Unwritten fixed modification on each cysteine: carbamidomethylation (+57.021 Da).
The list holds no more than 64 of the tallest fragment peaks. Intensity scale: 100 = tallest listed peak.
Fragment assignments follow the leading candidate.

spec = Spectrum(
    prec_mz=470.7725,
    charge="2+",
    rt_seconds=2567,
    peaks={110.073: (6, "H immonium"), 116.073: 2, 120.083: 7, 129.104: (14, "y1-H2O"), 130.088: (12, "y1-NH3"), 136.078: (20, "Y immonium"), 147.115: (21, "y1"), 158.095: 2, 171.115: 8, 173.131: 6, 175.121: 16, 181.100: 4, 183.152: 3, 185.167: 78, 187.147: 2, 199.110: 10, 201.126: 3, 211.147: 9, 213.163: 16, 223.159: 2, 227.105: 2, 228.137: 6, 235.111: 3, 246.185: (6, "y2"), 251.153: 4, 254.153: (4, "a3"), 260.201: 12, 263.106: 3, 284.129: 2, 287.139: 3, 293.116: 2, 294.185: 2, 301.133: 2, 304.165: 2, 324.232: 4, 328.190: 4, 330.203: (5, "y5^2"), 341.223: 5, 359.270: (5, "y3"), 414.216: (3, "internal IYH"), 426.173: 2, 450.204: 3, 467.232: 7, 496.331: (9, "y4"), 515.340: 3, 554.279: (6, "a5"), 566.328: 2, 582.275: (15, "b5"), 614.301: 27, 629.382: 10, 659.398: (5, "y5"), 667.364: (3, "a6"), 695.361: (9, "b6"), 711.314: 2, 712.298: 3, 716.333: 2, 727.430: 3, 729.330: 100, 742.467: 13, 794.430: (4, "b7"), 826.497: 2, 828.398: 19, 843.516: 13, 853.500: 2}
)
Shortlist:
* [Glu->pyro-Glu]-EGIYHIVK	0.70

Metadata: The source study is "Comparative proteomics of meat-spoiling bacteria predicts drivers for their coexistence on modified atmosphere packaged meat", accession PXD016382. The sample: material: bacterial cells; medium: meat simulation medium; time: exponential growth phase. Protein cleavage by trypsin. Measured on Q Exactive HF-X (HCD).